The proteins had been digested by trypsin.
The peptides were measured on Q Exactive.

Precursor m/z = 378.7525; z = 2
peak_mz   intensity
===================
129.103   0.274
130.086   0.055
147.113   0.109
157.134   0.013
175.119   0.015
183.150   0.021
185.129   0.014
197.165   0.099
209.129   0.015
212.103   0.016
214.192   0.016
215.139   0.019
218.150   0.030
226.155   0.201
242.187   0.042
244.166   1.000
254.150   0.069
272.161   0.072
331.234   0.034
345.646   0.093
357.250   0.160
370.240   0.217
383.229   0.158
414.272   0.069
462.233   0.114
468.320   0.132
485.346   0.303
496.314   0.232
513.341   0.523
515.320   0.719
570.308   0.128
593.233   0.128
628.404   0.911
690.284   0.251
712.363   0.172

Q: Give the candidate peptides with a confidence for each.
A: KLTGIPK
How sure: confident

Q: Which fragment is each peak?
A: 147.113 y1, 244.166 y2, 357.250 y3, 414.272 y4, 515.320 y5, 628.404 y6, 242.187 b2, 513.341 b5, 129.103 y1-18, 130.086 y1-17, 226.155 y2-18, 383.229 b4-17, 496.314 b5-17, 214.192 a2, 485.346 a5, 370.240 prec-17^2, 215.139 int. LT, 254.150 int. LTG-18, 272.161 int. LTG

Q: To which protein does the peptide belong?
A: Biglycan (BGN, P21810), residues 219 to 225.

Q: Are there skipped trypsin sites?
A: 1 altogether: after K1.

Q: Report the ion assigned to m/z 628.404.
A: m/z 628.404 represents y6, namely the last 6 residues (LTGIPK), charge 1+.

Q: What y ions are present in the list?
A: y1, y2, y3, y4, y5 and y6.